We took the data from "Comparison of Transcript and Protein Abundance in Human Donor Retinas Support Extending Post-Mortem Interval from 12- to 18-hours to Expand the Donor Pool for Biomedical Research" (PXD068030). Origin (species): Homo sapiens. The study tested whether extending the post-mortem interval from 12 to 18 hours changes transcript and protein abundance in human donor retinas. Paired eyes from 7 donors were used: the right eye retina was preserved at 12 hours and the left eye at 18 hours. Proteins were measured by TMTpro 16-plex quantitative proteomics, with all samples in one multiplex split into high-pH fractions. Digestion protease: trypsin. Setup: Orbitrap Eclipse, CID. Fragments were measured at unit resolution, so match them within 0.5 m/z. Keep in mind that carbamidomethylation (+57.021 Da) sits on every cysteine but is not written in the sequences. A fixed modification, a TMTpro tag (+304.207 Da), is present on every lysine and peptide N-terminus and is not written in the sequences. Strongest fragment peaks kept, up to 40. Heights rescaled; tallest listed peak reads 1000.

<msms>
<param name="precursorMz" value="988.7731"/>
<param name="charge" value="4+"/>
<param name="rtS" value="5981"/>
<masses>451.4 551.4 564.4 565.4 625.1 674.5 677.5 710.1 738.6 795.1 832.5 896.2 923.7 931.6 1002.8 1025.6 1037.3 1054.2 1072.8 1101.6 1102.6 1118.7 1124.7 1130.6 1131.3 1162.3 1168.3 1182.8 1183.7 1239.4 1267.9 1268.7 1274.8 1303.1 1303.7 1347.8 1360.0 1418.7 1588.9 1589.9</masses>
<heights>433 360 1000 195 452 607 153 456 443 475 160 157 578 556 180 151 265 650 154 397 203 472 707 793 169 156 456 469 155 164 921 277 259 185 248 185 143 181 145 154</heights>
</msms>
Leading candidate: LAGGNDVGIFVAGIQEGTSAEQEGLQEGDQILK (fairly confident)
PTMs: only the fixed ones; Chemical formula: C159[13C]14H281N41[15N]4O59; Calculated mass: 3951.0722 Da; Error: -2.3 ppm; Intensity explained: 79%; Cleavages seen: 16 of 32; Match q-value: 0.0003; Source protein: Tight junction protein 2 (TJP2, Q9UDY2); Protein positions: 525-557; Taxon: Homo sapiens; Precursor neutral mass: 3951.063 Da
Peak assignments: 451.4 -> y1 +K, 564.4 -> y2 +L, 677.5 -> y3 +I, 896.2 -> y13^2+, 1025.6 -> y16^2+ +TSA, 1054.2 -> y17^2+ +G, 1118.7 -> y18^2+ +E, 1182.8 -> y19^2+ +Q, 1239.4 -> y20^2+ +I, 1267.9 -> y21^2+ +G, 832.5 -> b6, 1101.6 -> b9 +VGI, 551.4 -> b9^2+, 625.1 -> b10^2+ +F, 1418.7 -> b12 +VA, 710.1 -> b12^2+, 738.6 -> b13^2+ +G, 1588.9 -> b14 +I, 795.1 -> b14^2+, 923.7 -> b16^2+ +QE, 1002.8 -> b18^2+ +GT, 1274.8 -> b23^2+, 1360.0 -> b25^2+ +GL, 1037.3 -> b19-H2O^2+, 1072.8 -> b20-H2O^2+, 674.5 -> y9^2+ or b11^2+, 931.6 -> b7 or y14^2+, 1303.1 -> b24^2+ or y22^2+, 1347.8 -> y9 or b11, 565.4 -> y2 isotope, 1102.6 -> b9 isotope, 1589.9 -> b14 isotope